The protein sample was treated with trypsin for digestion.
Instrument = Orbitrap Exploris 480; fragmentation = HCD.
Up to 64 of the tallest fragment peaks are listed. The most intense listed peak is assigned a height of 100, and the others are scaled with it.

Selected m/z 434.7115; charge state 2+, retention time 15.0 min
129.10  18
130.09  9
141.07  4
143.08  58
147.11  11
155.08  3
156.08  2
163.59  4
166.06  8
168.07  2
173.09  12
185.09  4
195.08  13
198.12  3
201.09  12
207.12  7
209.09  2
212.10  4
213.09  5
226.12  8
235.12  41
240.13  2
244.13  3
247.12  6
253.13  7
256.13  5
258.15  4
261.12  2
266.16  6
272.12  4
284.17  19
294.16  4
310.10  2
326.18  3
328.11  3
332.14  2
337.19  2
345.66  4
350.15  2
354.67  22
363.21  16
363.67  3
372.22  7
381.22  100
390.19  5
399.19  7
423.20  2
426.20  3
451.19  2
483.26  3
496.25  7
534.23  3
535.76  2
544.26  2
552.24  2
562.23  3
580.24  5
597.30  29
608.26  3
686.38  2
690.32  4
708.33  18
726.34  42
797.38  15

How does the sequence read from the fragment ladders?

The precursor m/z of 434.7115 at charge 2+ translates to a neutral mass of 867.408 Da.

y ions read from the C-terminal end; the starting point is water plus a proton (19.018):
y1 147.11: +128.09 = K
y2 284.17: +137.06 = H
y3 381.22: +97.05 = P
y4 496.25: +115.03 = D
y5 597.30: +101.05 = T
y6 726.34: +129.04 = E
y7 797.38: +71.04 = A
From the end of the y ladder to the whole peptide (MH+): 71.04 = A

b ions read from the N-terminal end; the starting point is a proton (1.007):
b2 143.08: +142.07 = a mass that would fit A + A
b3 272.12: +129.04 = E

The assignment is AAETDPHK, and calculation gives its mass as 867.409 Da.

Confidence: 99%
Annotation: 129.10 is y1-H2O, 130.09 is y1-NH3, 143.08 is b2, 147.11 is y1, 173.09 is int(AE-CO), 185.09 is int(DP-CO), 201.09 is int(AE), 207.12 is int(PH-CO), 213.09 is int(DP), 235.12 is int(PH), 244.13 is a3, 266.16 is y2-H2O, 272.12 is b3, 284.17 is y2, 350.15 is int(DPH), 354.67 is y6-H2O++, 363.21 is y3-H2O, 363.67 is y6++, 381.22 is y3, 390.19 is y7-H2O++, 399.19 is y7++, 426.20 is prec-NH3++, 451.19 is int(TDPH), 496.25 is y4, 597.30 is y5, 708.33 is y6-H2O, 726.34 is y6, 797.38 is y7